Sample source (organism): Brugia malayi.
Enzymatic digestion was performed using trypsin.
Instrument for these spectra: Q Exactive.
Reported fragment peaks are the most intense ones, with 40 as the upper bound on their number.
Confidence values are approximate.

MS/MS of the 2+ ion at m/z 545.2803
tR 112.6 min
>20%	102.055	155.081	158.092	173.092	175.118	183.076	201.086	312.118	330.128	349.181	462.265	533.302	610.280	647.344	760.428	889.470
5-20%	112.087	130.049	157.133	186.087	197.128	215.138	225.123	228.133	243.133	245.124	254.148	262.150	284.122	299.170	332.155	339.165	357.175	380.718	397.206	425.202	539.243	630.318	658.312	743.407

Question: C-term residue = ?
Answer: R (arginine).

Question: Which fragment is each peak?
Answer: 175.118 y1 +R; 262.150 y2 +S; 349.181 y3 +S; 462.265 y4 +L; 533.302 y5 +A; 647.344 y6 +N; 760.428 y7 +L; 380.718 y7 2+; 889.470 y8 +E; 201.086 b2 +EA; 330.128 b3 +E; 158.092 y1-NH3; 245.124 y2-NH3; 332.155 y3-NH3; 630.318 y6-NH3; 743.407 y7-NH3; 183.076 b2-H2O; 312.118 b3-H2O; 425.202 b4-H2O; 539.243 b5-H2O; 610.280 b6-H2O; 102.055 a1; 173.092 a2; 186.087 internal NA; 215.138 internal EL-CO; 225.123 internal EL-H2O; 228.133 internal LN; 243.133 internal EL; 299.170 internal LNA; 339.165 internal ELN-H2O; 357.175 internal ELN; 112.087 immonium R-NH3

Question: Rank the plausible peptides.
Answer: EAELNALSSR
Conf.: 99%

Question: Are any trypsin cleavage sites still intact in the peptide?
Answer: There are none.

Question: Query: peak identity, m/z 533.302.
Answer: Identity of m/z 533.302: y5 - the last 5 residues (ALSSR), charge 1+.

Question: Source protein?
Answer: Bm3307 (bma-unc-54.1, A0A0H5S2M8), residues 1077 to 1086 (other genes whose proteins hold it: 1).

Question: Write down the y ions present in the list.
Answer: y1, y2, y3, y4, y5, y6, y7 and y8.